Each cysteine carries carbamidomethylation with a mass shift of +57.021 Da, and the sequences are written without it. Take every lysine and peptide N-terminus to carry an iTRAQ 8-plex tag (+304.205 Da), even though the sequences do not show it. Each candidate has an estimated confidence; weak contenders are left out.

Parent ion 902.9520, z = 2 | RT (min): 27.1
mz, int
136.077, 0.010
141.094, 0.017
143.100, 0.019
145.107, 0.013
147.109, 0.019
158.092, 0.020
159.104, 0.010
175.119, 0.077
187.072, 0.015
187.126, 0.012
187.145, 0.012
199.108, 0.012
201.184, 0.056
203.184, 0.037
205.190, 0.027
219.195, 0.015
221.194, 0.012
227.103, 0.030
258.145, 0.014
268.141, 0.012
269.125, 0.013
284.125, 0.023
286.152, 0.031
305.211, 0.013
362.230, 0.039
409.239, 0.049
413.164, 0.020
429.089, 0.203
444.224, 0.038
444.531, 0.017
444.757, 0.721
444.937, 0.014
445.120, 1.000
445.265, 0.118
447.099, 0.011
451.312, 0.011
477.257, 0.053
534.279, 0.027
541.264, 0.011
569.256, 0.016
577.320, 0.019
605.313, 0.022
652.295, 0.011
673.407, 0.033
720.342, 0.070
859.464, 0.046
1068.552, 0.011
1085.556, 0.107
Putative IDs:
#1 GDGADPEGEGVTLQR | 0.99
Molecular formula: C67[13C]7H121N22[15N]O29 | Calculated monoisotopic mass: 1803.8906 Da | Backbone bonds with an ion: 8 of 14 | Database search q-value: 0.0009 | Source protein: Large neutral amino acids transporter small subunit 1 (Slc7a5, Q63016) | Protein positions: 35-49 | Neutral mass: 1803.889 Da | Order not fixed by the main ion series: P6-E7, G8-E9, G10-Q14
Fragment ions: 175.119 y1, 673.407 y6, 859.464 y8, 1085.556 y10, 362.230 b1, 477.257 b2, 534.279 b3, 605.313 b4, 720.342 b5, 158.092 y1-NH3, 286.152 y2-NH3, 1068.552 y10-NH3, 577.320 a4, 305.211 cleaved tag

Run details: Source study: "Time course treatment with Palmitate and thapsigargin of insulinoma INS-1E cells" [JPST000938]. The sample is from Rattus rattus. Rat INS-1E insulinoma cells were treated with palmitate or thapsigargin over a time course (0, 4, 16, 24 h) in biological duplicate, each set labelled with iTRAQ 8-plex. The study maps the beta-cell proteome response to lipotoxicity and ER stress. Experimental condition: material: INS-1E insulinoma cells; strain: INS-1E. Protease: trypsin. How were the spectra acquired? On LTQ Orbitrap Velos, using HCD.